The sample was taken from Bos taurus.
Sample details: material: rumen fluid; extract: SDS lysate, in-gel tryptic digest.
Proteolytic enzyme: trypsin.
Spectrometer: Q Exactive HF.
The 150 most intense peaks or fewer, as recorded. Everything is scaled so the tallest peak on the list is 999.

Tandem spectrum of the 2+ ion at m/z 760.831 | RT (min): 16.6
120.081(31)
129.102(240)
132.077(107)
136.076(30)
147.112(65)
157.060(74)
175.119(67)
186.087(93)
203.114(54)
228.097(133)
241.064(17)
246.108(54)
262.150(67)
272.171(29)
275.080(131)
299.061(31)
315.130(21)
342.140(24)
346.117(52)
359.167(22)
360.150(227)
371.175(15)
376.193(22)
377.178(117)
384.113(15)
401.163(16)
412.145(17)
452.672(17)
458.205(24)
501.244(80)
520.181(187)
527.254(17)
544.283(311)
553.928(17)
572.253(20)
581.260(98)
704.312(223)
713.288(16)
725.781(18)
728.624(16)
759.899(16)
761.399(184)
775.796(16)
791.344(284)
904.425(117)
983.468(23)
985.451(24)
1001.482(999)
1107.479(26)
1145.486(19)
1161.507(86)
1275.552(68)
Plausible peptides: {"SSANC(+57.02)PLSC(+57.02)PANSR": 0.99}
Matched intensity: 76%
Cleavages seen: 10 of 13
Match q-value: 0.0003
From protein: Fc gamma binding protein (FCGBP, A0AAA9SGY6)
Position in protein: 736-749
Measured neutral mass: 1519.647 Da
Order not shown by the fragments: S1-A3, P10-A11
Interpreted peaks:
175.119 → y(1)
262.150 → y(2)
376.193 → y(3)
544.283 → y(5)
704.312 → y(6)
791.344 → y(7)
904.425 → y(8)
1001.482 → y(9)
501.244 → y(9) 2+
1161.507 → y(10)
581.260 → y(10) 2+
1275.552 → y(11)
246.108 → b(3)
360.150 → b(4)
520.181 → b(5)
359.167 → y(3)-NH3
527.254 → y(5)-NH3
983.468 → y(9)-H2O
572.253 → y(10)-H2O 2+
157.060 → b(2)-H2O
228.097 → b(3)-H2O
342.140 → b(4)-H2O
713.288 → b(7)-NH3
186.087 → AN internal
275.080 → NC(+57.02) internal
346.117 → ANC(+57.02) internal
371.175 → C(+57.02)PL internal
458.205 → C(+57.02)PLS internal